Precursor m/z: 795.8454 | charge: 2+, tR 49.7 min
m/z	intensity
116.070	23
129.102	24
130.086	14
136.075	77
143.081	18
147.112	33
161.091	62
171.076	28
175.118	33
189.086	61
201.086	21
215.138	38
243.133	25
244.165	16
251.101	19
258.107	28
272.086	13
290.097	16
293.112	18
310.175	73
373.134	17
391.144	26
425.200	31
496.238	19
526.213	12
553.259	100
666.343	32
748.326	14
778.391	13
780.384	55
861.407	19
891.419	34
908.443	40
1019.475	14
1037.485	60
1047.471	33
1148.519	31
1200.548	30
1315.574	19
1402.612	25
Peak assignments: 147.112 y1 +K, 310.175 y2 +Y, 425.200 y3 +D, 496.238 y4 +A, 553.259 y5 +G, 666.343 y6 +L, 780.384 y7 +N, 908.443 y8 +Q, 1037.485 y9 +E, 1200.548 y10 +Y, 1315.574 y11 +D, 1402.612 y12 +S, 189.086 b2 +TS, 391.144 b4 +SD, 129.102 y1-H2O, 130.086 y1-NH3, 891.419 y8-NH3, 1019.475 y9-H2O, 171.076 b2-H2O, 258.107 b3-H2O, 373.134 b4-H2O, 161.091 a2, 272.086 internal SSD-H2O, 290.097 internal SSD, 293.112 internal YE, 136.075 imm(Y)
Call: TSSDYEQNLGADYK [90%]
Calculated mass: 1589.6845 Da; Intensity explained: 75%; Backbone bonds with an ion: 12 of 13; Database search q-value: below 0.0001; Source protein: Fatty acid synthase (FASN, A0A671VFH0); Species: Sparus aurata; Observed mass: 1589.676 Da

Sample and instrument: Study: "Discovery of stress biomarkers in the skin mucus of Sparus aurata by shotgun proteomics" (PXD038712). Source species: Sparus aurata. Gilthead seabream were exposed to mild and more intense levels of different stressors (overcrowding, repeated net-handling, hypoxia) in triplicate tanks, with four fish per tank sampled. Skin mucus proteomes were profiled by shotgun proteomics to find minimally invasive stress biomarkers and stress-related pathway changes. Sample conditions: material: skin mucus; treatment: repeated net-handling. The digesting enzyme was trypsin. Mass spectrometer used: Q Exactive.